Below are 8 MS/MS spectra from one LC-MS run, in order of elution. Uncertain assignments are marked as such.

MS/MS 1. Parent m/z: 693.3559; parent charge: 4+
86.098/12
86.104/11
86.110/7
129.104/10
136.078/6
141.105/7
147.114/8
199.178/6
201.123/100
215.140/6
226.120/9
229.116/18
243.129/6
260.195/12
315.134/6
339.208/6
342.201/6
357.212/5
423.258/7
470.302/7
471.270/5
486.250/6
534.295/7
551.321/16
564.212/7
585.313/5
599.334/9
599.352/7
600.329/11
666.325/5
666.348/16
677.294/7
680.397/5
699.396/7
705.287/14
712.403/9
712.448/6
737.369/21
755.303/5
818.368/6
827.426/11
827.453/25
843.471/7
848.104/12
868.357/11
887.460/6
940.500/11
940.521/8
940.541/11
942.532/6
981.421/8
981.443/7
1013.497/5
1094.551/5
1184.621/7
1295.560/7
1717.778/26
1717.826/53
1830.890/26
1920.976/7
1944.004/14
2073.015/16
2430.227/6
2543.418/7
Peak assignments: 147.114 = y1 | 260.195 = y2 | 423.258 = y3 | 551.321 = y4 | 666.348 = y5 | 737.369 = y6 | 1717.826 = y15 | 1830.890 = y16 | 1944.004 = y17 | 2073.015 = y18 | 848.104 = y22+++ | 229.116 = b2 | 342.201 = b3 | 585.313 = b5 | 827.453 = b7 | 940.541 = b8 | 1920.976 = b17 | 534.295 = y4-NH3 | 680.397 = b6-H2O | 201.123 = a2 | 357.212 = LDK internal | 486.250 = DKIE internal | 86.098 = imm. L/I | 136.078 = imm. Y
Call: DILDKIELIGNEN(-nh3)HGLYLADQYIK - very low / DILDKIELIGN(-nh3)ENHGLYLADQYIK - very low

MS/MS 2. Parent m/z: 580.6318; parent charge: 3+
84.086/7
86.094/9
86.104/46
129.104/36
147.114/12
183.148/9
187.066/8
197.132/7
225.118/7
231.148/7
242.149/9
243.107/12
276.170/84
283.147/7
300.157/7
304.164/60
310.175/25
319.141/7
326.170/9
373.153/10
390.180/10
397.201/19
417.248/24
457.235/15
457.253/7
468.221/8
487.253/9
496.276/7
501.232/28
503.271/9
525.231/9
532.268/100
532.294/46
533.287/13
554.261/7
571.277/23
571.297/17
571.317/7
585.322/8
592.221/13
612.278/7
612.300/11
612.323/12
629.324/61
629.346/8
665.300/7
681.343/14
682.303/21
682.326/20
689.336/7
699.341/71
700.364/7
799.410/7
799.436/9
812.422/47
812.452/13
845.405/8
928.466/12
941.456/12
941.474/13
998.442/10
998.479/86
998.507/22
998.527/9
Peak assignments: 147.114 = y1 | 310.175 = y2 | 457.253 = y3 | 571.297 = y4 | 699.341 = y5 | 812.422 = y6 | 941.474 = y7 | 998.507 = y8 | 304.164 = b2 | 417.248 = b3 | 532.268 = b4 | 629.324 = b5 | 799.436 = b7 | 928.466 = b8 | 554.261 = y4-NH3 | 682.326 = y5-NH3 | 129.104 = a1 | 276.170 = a2 | 242.149 = IQ internal | 243.107 = QN internal | 326.170 = LDP internal | 86.094 = imm. L/I
Call: (cam)-VFLDPLGEIQNFYK - moderate

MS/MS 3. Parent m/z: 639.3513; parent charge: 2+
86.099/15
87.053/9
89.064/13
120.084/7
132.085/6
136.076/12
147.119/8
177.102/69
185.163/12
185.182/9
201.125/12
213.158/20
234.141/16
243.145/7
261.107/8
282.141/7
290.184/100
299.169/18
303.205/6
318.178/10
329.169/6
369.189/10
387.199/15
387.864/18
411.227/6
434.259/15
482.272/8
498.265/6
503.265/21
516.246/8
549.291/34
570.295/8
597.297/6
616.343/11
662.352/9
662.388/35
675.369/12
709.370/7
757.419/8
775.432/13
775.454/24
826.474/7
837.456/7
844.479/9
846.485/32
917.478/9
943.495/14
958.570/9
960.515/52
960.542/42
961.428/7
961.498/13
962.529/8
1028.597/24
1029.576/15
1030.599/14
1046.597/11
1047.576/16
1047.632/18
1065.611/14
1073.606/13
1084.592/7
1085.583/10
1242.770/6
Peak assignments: 234.141 = y2 | 434.259 = y4 | 549.291 = y5 | 775.454 = y7 | 846.485 = y8 | 960.542 = y9 | 1073.606 = y10 | 318.178 = b2 | 503.265 = b4 | 616.343 = b5 | 943.495 = y9-NH3 | 177.102 = a1 | 290.184 = a2 | 299.169 = LNA internal | 86.099 = imm. L/I | 120.084 = imm. F
Call: (cam)-FLNAILDSLSK - moderate

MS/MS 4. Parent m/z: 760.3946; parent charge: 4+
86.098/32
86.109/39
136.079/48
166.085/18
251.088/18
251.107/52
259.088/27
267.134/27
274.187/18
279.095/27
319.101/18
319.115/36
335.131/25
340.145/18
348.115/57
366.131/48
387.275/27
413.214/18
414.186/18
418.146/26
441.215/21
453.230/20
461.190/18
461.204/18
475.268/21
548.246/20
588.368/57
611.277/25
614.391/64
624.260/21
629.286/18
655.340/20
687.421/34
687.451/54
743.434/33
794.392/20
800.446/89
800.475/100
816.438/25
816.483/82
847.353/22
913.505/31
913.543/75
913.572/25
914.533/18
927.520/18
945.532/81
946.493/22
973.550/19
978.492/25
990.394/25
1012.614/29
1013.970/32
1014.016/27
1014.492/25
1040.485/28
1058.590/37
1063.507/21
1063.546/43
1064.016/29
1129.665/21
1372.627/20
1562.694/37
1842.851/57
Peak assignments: 274.187 = y2 | 387.275 = y3 | 614.391 = y5 | 743.434 = y6 | 800.475 = y7 | 913.543 = y8 | 1012.614 = y9 | 1842.851 = b15 | 978.492 = b16++ | 1014.016 = b17++ | 1063.546 = b18++ | 86.098 = imm. L/I | 136.079 = imm. Y
Call: (cam)-SPLDNKPFEEYLHSQIAVIGENILVR - very low / SPLDNKPFEEYLH(cam)SQIAVIGENILVR - very low

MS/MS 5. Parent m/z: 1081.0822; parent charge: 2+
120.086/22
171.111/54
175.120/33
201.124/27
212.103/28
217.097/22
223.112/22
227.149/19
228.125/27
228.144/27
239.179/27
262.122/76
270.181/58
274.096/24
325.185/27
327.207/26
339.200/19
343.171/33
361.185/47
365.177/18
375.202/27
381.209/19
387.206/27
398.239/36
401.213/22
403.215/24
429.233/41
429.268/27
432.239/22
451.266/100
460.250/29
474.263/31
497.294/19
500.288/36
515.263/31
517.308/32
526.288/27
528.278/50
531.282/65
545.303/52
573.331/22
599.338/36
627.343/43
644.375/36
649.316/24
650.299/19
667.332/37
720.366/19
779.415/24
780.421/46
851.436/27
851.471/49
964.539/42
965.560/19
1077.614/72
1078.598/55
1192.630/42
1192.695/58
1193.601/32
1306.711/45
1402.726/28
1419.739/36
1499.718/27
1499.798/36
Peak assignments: 175.120 = y1 | 451.266 = y3 | 667.332 = y5 | 780.421 = y6 | 851.471 = y7 | 964.539 = y8 | 1078.598 = y9 | 1192.630 = y10 | 171.111 = b2 | 270.181 = b3 | 531.282 = b5 | 644.375 = b6 | 1402.726 = y12-H2O | 1499.798 = y13-H2O | 627.343 = b6-NH3 | 325.185 = NLP internal | 361.185 = VFN internal | 375.202 = FNL internal
Call: VAVFNLPDLNNLAITN(deam)YIR - high

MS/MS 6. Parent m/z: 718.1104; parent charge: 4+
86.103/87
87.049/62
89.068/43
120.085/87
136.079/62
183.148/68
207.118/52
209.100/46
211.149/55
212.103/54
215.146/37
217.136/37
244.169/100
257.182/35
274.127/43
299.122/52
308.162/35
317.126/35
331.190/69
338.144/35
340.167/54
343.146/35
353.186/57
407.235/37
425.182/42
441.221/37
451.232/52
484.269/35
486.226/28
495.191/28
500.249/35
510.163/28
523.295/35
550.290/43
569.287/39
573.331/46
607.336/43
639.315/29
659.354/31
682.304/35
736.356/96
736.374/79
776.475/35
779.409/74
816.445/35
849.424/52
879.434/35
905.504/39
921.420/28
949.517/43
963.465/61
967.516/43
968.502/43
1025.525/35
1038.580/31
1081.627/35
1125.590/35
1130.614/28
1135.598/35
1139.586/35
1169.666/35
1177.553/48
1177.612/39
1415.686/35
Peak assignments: 244.169 = y2 | 331.190 = y3 | 607.336 = y5 | 967.516 = y8 | 484.269 = y8++ | 639.315 = y10++ | 209.100 = b2 | 338.144 = b3 | 451.232 = b4 | 550.290 = b5 | 736.356 = b7 | 849.424 = b8 | 963.465 = b9 | 949.517 = y8-H2O
Call: AHELVGEINPLSPSFFYVNFYLSPK at M+1 - moderate / AHELVGEINPLNPSFFYANFYLSPK at M+2 - very low

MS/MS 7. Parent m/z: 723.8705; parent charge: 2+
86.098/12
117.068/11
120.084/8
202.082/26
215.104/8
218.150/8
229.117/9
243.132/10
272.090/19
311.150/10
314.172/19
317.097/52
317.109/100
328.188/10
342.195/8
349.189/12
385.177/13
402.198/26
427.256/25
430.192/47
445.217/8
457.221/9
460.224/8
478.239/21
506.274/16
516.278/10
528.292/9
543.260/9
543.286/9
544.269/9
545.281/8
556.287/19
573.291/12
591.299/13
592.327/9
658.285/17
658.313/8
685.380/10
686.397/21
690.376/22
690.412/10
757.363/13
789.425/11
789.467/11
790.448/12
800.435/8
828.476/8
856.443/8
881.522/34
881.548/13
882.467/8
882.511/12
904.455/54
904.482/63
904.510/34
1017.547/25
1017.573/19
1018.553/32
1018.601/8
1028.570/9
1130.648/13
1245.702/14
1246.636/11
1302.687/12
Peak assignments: 218.150 = y2 | 349.189 = y3 | 478.239 = y4 | 690.376 = y6 | 789.467 = y7 | 904.482 = y8 | 1017.573 = y9 | 1130.648 = y10 | 1302.687 = y12 | 202.082 = b2 | 317.109 = b3 | 430.192 = b4 | 543.286 = b5 | 658.313 = b6 | 757.363 = b7 | 856.443 = b8 | 460.224 = y4-H2O | 117.068 = a1 | 402.198 = a4 | 314.172 = DVV internal | 328.188 = IDV internal | 427.256 = IDVV internal | 86.098 = imm. L/I
Call: (cam)-SGDLIDVVLEMAK - high

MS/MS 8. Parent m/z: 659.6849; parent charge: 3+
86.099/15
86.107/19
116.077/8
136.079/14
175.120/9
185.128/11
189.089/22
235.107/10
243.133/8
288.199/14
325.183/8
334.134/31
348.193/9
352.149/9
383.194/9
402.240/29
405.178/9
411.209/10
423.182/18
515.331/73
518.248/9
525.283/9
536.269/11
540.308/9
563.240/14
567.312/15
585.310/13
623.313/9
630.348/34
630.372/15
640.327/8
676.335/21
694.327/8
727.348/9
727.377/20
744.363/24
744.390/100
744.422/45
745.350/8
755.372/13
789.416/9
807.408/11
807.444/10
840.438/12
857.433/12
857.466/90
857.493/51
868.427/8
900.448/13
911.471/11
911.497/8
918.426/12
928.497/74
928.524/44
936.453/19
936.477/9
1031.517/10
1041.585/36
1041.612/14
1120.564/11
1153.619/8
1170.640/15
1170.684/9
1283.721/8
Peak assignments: 175.120 = y1 | 288.199 = y2 | 402.240 = y3 | 515.331 = y4 | 630.348 = y5 | 744.390 = y6 | 857.493 = y7 | 928.524 = y8 | 1041.612 = y9 | 1170.640 = y10 | 1283.721 = y11 | 727.377 = y6-NH3 | 840.438 = y7-NH3 | 911.497 = y8-NH3 | 1153.619 = y10-NH3 | 86.099 = imm. L/I
Call: SAYALN(deam)ALELALNDLNLR at M+2 - moderate / SAYALNALELALNDLNLR at M+3 - very low

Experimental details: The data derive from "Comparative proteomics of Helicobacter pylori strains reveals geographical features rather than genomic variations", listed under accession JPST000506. Sample conditions: organism: Helicobacter pylori. Protease: trypsin.